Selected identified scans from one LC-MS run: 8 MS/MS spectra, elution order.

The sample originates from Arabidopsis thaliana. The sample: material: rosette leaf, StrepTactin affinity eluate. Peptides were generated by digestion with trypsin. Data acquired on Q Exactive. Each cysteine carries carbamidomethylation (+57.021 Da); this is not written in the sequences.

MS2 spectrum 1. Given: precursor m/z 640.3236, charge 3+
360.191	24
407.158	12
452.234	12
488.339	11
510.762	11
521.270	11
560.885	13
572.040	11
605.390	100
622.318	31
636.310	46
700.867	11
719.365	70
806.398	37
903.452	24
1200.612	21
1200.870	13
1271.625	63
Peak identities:
  719.365 y7+
  1271.625 y13+
  636.310 y13++
  806.398 y8+
  622.318 y6+
  360.191 y7++
  903.452 y9+
  1200.612 b11+
  452.234 y9++
  407.158 b3+
  521.270 y5+
Leading candidate: YENLKPPSSPSPTASSTR
Reliability: 0.90

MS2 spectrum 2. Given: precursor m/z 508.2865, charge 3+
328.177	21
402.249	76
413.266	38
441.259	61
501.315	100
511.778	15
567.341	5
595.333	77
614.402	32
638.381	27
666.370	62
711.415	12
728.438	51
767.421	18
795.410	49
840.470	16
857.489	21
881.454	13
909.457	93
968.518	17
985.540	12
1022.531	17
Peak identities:
  501.315 y4+
  909.457 b9+
  595.333 b6+
  402.249 y3+
  666.370 b7+
  441.259 b4+
  728.438 y6+
  795.410 b8+
  413.266 a4+
  614.402 y5+
  328.177 b3+
  857.489 y7+
  767.421 a8+
  968.518 y9-NH3+
  1022.531 b10+
  840.470 y7-NH3+
  511.778 b10++
  711.415 y6-NH3+
  985.540 y9+
  567.341 a6+
Leading candidate: RGNLPGAENLVVQR
Reliability: 0.99

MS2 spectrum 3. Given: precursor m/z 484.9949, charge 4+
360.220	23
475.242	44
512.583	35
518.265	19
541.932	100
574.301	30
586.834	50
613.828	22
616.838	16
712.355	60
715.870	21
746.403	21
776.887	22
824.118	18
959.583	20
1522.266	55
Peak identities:
  541.932 y15+++
  712.355 y13++
  475.242 y5+
  574.301 y11++
  360.220 y4+
  776.887 y14++
Leading candidate: EALAEFEKESAEKDVGGK
Reliability: 0.90

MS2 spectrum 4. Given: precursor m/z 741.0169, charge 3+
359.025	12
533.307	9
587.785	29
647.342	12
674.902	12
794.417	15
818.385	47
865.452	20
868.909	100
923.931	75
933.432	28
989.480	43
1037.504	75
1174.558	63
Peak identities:
  868.909 y16++
  923.931 y17-H2O++
  1037.504 y10+
  1174.558 y11+
  818.385 y15++
  989.480 y18++
  587.785 y11++
  865.452 y8+
  794.417 y7+
  647.342 y6+
  533.307 y5+
Leading candidate: ENLQTCSTLHGDAFNSAISR
Reliability: 0.90

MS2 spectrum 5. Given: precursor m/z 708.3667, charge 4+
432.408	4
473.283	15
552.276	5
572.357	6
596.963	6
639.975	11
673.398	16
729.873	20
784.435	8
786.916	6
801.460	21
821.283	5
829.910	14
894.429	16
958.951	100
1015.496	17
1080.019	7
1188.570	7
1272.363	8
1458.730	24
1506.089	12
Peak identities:
  958.951 b16++
  801.460 y7+
  1015.496 b17++
  673.398 y6+
  894.429 b15++
  473.283 y4+
  829.910 b14++
  784.435 y7-NH3+
Leading candidate: (-17.03)-QNHTYRPNRPLSPNEELQTVGQIR
Reliability: 0.90

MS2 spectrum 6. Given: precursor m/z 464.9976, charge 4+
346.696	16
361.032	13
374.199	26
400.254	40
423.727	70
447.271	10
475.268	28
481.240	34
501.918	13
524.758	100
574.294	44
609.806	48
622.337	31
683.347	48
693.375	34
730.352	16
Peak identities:
  524.758 y9++
  423.727 y7++
  683.347 y12++
  609.806 y11++
  574.294 y10++
  693.375 b6-NH3+
  481.240 y8++
  622.337 b5-NH3+
  475.268 b4-NH3+
  374.199 y6++
  346.696 b6-H2O++
  730.352 y6-NH3+
Leading candidate: QLLHFAVSDVSDDVRR
Reliability: 0.90

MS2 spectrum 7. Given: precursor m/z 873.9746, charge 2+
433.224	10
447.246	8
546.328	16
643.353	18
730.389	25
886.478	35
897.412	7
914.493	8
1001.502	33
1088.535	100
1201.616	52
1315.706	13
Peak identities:
  1088.535 y11+
  1201.616 y12+
  886.478 y9+
  1001.502 y10+
  730.389 y7+
  643.353 y6+
  546.328 b5+
Leading candidate: AVVYLISDGVSPSNIGR
Reliability: 0.90

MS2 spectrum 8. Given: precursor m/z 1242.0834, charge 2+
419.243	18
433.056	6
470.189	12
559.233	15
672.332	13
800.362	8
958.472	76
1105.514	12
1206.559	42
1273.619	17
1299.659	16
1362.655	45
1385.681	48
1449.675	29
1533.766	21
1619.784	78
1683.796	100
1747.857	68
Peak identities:
  1683.796 y15+
  1619.784 y15-CH4SO+
  958.472 y8+
  1747.857 y16-CH4SO+
  1385.681 y13-CH4SO+
  1362.655 y12+
  1206.559 y10+
  1449.675 y13+
  419.243 y3+
  559.233 b6+
  672.332 b7+
  470.189 b5-H2O+
  1105.514 y9+
Leading candidate: SAAEEALQSFSGVTM(+15.99)PNAEQPFR
Reliability: 0.90